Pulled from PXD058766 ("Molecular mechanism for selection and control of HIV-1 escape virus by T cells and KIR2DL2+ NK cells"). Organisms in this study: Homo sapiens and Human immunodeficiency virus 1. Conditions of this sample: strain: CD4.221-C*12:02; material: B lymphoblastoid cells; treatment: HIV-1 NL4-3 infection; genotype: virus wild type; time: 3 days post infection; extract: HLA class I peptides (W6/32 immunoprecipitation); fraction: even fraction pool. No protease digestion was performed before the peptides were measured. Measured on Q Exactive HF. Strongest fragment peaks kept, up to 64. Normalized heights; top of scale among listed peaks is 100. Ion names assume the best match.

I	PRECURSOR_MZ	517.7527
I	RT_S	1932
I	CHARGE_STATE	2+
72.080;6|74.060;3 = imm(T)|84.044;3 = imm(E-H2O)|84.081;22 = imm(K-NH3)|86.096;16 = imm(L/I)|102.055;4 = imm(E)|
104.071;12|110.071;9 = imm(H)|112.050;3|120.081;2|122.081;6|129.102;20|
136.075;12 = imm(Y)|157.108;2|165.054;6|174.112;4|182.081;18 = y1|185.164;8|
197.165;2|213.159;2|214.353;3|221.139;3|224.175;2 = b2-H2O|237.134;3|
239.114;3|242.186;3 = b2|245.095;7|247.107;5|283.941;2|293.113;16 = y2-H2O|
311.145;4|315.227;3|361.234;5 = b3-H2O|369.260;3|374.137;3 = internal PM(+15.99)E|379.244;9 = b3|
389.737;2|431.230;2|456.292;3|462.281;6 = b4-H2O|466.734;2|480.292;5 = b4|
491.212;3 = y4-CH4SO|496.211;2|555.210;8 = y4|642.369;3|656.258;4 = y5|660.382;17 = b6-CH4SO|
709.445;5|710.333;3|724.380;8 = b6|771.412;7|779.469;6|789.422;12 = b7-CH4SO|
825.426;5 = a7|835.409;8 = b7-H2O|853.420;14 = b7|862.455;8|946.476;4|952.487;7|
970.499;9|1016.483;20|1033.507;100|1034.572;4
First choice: KIHTPM(+15.99)EY [firm, 99%]
Mods: oxidation on M6; Molecular formula: C46H71N11O14S; Calculated mass: 1033.4903 Da; Precursor error: +0.6 ppm; Intensity explained: 42%; Bonds covered: 5 of 7; Source protein: Isocitrate dehydrogenase [NAD] subunit beta, mitochondrial (IDH3B, O43837); Neutral mass: 1033.491 Da